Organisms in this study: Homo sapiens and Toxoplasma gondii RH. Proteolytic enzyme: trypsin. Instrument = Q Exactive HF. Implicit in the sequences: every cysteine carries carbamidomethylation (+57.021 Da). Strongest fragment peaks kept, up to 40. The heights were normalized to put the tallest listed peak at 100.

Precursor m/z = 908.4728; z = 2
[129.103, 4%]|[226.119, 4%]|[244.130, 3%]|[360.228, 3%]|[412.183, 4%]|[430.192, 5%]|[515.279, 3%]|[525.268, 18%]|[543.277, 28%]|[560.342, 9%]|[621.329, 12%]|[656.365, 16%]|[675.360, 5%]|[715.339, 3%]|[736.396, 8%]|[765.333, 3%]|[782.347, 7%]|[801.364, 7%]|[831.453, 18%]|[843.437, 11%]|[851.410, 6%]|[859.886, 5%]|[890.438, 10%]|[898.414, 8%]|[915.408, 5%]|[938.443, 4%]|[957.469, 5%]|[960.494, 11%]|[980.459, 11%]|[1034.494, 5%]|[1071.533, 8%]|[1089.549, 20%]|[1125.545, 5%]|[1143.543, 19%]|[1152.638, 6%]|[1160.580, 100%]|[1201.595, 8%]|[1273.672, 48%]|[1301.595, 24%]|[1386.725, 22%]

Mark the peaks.
- y(3) +NVK, 360.228
- y(5) +SL, 560.342
- y(6) +D, 675.360
- y(8) +GV, 831.453
- y(9) +E, 960.494
- y(10) +E, 1089.549
- y(11) +A, 1160.580
- y(12) +I, 1273.672
- y(13) +L, 1386.725
- b(4), 430.192
- b(5) +L, 543.277
- b(6) +I, 656.365
- y(1)-H2O, 129.103
- y(10)-H2O, 1071.533
- y(11)-NH3, 1143.543
- b(4)-H2O, 412.183
- b(5)-H2O, 525.268
- a(5), 515.279
- int. DK, 244.130

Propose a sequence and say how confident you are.
ADDKLIAEEGVDSLNVK
Conf.: high, 99%
Close rivals: n/a